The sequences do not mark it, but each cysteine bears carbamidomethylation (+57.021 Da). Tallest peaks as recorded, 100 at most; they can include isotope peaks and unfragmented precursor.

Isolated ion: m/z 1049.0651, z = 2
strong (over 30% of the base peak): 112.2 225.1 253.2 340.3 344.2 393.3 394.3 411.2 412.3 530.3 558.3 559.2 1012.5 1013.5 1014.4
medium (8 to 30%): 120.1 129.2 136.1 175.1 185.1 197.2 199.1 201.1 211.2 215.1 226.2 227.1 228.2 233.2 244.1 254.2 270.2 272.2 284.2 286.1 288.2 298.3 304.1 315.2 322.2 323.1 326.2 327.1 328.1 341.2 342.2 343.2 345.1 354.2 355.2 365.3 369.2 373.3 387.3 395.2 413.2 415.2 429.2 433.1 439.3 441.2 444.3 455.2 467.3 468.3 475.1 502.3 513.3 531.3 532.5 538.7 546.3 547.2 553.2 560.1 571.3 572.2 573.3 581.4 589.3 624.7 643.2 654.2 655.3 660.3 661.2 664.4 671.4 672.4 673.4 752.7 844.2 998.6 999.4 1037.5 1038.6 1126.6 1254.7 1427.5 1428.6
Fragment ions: b4 (411.2), b4-H2O (393.3), b5 (558.3), b2 (253.2), y8 (1012.5), b3 (340.3), a2 (225.1), a5 (530.3), a1 (112.2), y1 (175.1), y2 (304.1), imm. F (120.1), b3-H2O (322.2), b6 (671.4), y3 (433.1), y4 (546.3), y2-H2O (286.1), y10 (1254.7)
What it could be:
1) [Delta:H(2)C(2)]-ILSAFIGDEIPQQILEER, probability 0.90
Mods: an acetaldehyde adduct on the N-terminus
Precursor mass error: +0.1 ppm
Intensity explained: 33%
Backbone bonds with an ion: 11 of 17
Stretches of unproven order: I1-L2, G7-D8, E9-I10, P11-I14

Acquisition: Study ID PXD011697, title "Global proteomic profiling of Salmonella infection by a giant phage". Sample origin: Salmonella phage SPN3US. Proteolysis: trypsin. Measurements were performed with Orbitrap Fusion Lumos as the instrument. Expect fragment mass errors of up to 0.5 m/z.